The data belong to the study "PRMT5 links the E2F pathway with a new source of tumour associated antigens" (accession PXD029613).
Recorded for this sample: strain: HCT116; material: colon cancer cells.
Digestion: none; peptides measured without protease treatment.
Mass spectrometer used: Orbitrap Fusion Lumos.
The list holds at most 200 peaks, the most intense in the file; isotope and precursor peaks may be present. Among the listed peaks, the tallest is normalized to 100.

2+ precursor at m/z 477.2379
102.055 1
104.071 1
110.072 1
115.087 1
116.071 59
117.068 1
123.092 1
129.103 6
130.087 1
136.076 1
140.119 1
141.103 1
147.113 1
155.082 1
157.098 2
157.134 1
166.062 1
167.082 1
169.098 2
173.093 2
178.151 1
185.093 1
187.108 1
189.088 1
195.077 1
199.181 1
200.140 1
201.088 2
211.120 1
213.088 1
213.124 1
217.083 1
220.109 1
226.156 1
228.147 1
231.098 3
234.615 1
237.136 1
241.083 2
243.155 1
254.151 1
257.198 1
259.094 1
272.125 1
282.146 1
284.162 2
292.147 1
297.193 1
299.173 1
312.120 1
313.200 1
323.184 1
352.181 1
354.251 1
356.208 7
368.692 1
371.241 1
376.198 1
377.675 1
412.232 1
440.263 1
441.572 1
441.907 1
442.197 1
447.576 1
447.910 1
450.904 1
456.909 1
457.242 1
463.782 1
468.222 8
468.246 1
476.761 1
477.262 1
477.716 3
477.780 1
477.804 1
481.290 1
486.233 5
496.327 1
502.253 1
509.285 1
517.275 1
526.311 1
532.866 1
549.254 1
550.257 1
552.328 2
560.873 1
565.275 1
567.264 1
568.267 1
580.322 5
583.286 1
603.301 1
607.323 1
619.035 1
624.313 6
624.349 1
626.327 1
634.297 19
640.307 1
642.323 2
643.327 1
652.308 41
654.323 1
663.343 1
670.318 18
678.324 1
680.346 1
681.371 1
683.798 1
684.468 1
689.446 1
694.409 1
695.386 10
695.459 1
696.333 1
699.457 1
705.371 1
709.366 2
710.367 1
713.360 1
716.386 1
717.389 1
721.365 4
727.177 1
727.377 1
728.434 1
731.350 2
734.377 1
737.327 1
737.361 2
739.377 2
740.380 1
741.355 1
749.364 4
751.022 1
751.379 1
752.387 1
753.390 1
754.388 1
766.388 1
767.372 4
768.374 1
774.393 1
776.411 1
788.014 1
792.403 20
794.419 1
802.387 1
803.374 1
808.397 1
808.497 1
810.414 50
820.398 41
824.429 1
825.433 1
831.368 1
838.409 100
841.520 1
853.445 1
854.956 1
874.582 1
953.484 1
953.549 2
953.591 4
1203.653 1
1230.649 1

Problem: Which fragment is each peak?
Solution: 116.07 y1 +P; 187.11 y2 +A; 284.16 y3 +P; 468.25 y5 +PS; 624.35 y6 +R; 695.39 y7 +A; 824.43 y8 +E; 259.09 b2 +EE; 486.23 b4 +AR; 583.29 b5 +P; 292.15 b5²⁺; 670.32 b6 +S; 767.37 b7 +P; 838.41 b8 +A; 169.10 y2-H2O; 607.32 y6-NH3; 241.08 b2-H2O; 312.12 b3-H2O; 468.22 b4-H2O; 234.62 b4-H2O²⁺; 565.28 b5-H2O; 652.31 b6-H2O; 749.36 b7-H2O; 820.40 b8-H2O; 102.06 a1; 231.10 a2; 642.32 a6; 739.38 a7; 810.41 a8; 157.10 int. PS-CO; 167.08 int. PS-H2O; 173.09 int. EA-CO; 185.09 int. PS; 201.09 int. EA; 228.15 int. AR; 282.15 int. PSP; 412.23 int. ARPS; 643.33 a6 isotope; 740.38 a7 isotope; 768.37 b7 isotope; 825.43 y8 isotope

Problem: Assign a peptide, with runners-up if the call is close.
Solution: EEARPSPAP (99%)

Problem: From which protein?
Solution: TBC1 domain family member 10B (TBC1D10B, Q4KMP7), residues 136 to 144.

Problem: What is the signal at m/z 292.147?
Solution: m/z 292.147 is due to b5²⁺, that is, the first 5 residues (EEARP), charge 2+.

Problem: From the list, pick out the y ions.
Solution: y1, y2, y3, y5, y6, y7 and y8.